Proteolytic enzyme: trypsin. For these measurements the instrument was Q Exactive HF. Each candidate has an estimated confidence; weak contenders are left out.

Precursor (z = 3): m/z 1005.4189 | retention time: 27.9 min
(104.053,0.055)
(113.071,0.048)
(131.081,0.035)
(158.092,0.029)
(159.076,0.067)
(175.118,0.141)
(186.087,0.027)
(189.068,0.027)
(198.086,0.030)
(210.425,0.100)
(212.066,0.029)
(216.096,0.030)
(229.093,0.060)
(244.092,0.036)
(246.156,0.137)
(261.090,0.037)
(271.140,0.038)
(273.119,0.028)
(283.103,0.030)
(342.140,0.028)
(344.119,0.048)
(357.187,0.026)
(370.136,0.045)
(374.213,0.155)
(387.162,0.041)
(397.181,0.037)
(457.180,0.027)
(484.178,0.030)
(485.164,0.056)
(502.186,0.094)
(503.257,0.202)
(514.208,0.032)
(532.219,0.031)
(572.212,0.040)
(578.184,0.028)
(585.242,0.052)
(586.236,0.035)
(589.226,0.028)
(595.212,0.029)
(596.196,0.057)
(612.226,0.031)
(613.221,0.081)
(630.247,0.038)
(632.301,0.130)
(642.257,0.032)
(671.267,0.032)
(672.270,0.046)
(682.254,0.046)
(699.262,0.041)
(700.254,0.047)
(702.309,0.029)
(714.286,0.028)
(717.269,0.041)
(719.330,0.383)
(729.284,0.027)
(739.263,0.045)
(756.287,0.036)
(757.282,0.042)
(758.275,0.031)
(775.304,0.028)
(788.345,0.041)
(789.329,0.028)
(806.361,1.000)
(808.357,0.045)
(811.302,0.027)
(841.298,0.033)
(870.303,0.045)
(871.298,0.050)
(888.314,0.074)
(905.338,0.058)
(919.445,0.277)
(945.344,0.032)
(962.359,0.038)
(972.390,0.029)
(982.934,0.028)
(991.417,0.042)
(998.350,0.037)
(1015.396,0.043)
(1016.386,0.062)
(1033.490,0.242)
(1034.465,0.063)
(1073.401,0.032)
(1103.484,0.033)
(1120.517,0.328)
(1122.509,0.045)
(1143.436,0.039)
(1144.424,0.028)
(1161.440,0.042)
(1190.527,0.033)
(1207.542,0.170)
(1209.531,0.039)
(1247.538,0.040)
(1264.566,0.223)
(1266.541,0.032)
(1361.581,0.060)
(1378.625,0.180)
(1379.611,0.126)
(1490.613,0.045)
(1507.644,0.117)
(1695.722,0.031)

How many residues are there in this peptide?
Number of residues: 31.

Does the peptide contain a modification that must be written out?
Nope.

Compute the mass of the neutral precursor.
Evaluating 3 × (m/z − 1.00728) gives 3013.235 Da.

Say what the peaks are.
104.053: Imm-M, 131.081: a2, 158.092: y1-NH3, 159.076: b2, 175.118: y1, 186.087: int AN, 189.068: int GM, 198.086: int QS-H2O, 216.096: int QS, 229.093: int NN, 244.092: int DQ, 246.156: y2, 261.090: int ME, 273.119: b3, 344.119: int NND, 357.187: y3-NH3, 370.136: b4-NH3, 374.213: y3, 387.162: b4, 484.178: b5-H2O, 485.164: b5-NH3, 502.186: b5, 503.257: y4, 612.226: b6-H2O, 613.221: b6-NH3, 630.247: b6, 632.301: y5, 699.262: b7-H2O, 700.254: b7-NH3, 702.309: y6-NH3, 717.269: b7, 719.330: y6, 756.287: b8-H2O, 757.282: b8-NH3, 788.345: y7-H2O, 789.329: y7-NH3, 806.361: y7, 888.314: b9-NH3, 905.338: b9, 919.445: y8, 945.344: b10-NH3, 962.359: b10, 991.417: y20(2+), 1015.396: b11-H2O, 1016.386: b11-NH3, 1033.490: y9, 1073.401: b12-NH3, 1103.484: y10-NH3, 1120.517: y10, 1143.436: b13-H2O, 1144.424: b13-NH3, 1161.440: b13, 1190.527: y11-NH3, 1207.542: y11, 1247.538: y12-NH3, 1264.566: y12, 1361.581: y13-NH3, 1378.625: y13, 1490.613: y14-NH3, 1507.644: y14, 1695.722: y16

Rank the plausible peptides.
SANNDQSGMGAGAGTGMENGSSNLSSEEQAR
Estimated probability: 99%

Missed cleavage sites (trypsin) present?
No, none.

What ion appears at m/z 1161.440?
The ion b13 accounts for m/z 1161.440: the first 13 residues (SANNDQSGMGAGA), charge 1+.

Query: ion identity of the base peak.
Ion: y7. m/z: 806.361. Corresponds to the last 7 residues (SSEEQAR), charge 1+.